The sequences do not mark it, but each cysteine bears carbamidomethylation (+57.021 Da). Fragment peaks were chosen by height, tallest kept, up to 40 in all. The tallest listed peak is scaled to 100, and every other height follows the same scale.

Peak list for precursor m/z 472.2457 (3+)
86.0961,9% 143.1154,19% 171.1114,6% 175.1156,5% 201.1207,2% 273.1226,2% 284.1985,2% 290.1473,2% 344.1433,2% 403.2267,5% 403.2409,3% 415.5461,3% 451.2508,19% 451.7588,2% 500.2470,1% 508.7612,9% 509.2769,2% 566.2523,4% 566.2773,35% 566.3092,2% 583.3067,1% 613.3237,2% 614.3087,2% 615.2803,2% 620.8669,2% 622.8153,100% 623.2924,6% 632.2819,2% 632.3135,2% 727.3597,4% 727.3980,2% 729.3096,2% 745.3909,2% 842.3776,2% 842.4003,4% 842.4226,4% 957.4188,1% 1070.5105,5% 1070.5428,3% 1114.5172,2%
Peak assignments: 175.1156 is y1 +R, 290.1473 is y2 +D, 403.2267 is y3 +L, 451.2508 is y7²⁺, 508.7612 is y8²⁺ +D, 566.2773 is y9²⁺ +D, 622.8153 is y10²⁺ +L, 415.5461 is y10³⁺, 171.1114 is b2 +GL, 284.1985 is b3 +L, 273.1226 is y2-NH3, 500.2470 is y4-H2O, 615.2803 is y5-NH3, 1114.5172 is y9-NH3, 614.3087 is y10-NH3²⁺, 143.1154 is a2, 344.1433 is internal LDD, 86.0961 is imm L/I
Putative peptide: GLLDDLRNDLDR, probability 0.99
Elemental formula: C58H99N19O22
Calculated mass: 1413.7212 Da
Error: -4.2 ppm
Intensity explained: 80%
Bonds covered: 7 of 11
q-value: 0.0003
Organism: Homo sapiens
Neutral mass: 1413.715 Da
Order not fixed by the main ion series: G1-L2, L6-D9

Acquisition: The sample was prepared from Homo sapiens. The sample: material: induced pluripotent stem cells; strain: 32R1-P32. Proteins were digested with trypsin. Analysis was carried out on TripleTOF 5600.